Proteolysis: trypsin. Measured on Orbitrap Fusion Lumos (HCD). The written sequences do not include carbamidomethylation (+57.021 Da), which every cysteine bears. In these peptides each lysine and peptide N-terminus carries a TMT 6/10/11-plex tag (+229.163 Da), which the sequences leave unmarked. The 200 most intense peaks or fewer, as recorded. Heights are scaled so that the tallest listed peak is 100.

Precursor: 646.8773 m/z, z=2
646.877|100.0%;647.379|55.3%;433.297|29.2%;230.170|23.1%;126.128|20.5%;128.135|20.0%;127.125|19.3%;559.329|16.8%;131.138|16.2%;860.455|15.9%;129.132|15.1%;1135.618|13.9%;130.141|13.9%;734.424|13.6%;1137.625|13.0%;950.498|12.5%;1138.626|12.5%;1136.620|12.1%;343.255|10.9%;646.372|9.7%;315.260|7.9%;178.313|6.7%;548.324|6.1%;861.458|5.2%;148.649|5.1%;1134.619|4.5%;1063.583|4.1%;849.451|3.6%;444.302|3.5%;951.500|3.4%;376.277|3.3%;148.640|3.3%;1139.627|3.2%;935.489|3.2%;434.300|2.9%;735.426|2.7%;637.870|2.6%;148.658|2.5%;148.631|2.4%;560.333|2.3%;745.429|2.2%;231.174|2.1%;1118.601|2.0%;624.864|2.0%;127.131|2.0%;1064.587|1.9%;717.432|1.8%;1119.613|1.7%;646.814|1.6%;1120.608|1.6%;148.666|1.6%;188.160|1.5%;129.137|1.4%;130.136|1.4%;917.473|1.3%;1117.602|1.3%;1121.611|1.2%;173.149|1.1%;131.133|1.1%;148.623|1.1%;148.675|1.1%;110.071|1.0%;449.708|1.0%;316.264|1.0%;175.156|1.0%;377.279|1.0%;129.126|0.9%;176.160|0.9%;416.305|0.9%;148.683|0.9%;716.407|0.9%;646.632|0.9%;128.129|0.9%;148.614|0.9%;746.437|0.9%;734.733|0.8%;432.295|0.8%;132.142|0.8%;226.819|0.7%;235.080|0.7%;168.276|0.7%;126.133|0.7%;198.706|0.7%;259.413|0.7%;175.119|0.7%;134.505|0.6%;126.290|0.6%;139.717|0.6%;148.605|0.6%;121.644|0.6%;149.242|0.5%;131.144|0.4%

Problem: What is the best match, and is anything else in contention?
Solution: ITDSVDGK
Reliability: very strong, 99%

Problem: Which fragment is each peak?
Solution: [(376.28, "y1 +K"), (433.30, "y2 +G"), (548.32, "y3 +D"), (734.42, "y5 +SV"), (849.45, "y6 +D"), (950.50, "y7 +T"), (343.26, "b1 +I"), (444.30, "b2 +T"), (559.33, "b3 +D"), (745.43, "b5 +SV"), (860.46, "b6 +D"), (917.47, "b7 +G"), (716.41, "y5-H2O"), (315.26, "a1"), (416.31, "a2"), (717.43, "a5"), (637.87, "p-H2O++"), (646.88, "p++"), (230.17, "tag ion"), (126.13, "reporter"), (126.13, "reporter"), (127.13, "reporter"), (127.13, "reporter"), (128.13, "reporter"), (128.14, "reporter"), (129.13, "reporter"), (129.13, "reporter"), (129.14, "reporter"), (130.14, "reporter"), (130.14, "reporter"), (131.13, "reporter"), (131.14, "reporter"), (131.14, "reporter"), (132.14, "reporter isotope"), (231.17, "tag ion isotope"), (316.26, "a1 isotope"), (377.28, "y1 isotope"), (434.30, "y2 isotope"), (560.33, "b3 isotope"), (647.38, "p++ isotope"), (735.43, "y5 isotope"), (746.44, "b5 isotope"), (861.46, "b6 isotope"), (951.50, "y7 isotope")]

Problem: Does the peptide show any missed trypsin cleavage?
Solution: No missed sites.

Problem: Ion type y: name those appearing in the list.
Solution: y1, y2, y3, y5, y6 and y7.

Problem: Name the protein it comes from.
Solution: Protein STRICTOSIDINE SYNTHASE-LIKE 12 (SSL12, P94111), residues 133 to 140; it is shared, with other genes numbering 2.

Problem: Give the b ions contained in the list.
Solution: b1, b2, b3, b5, b6 and b7.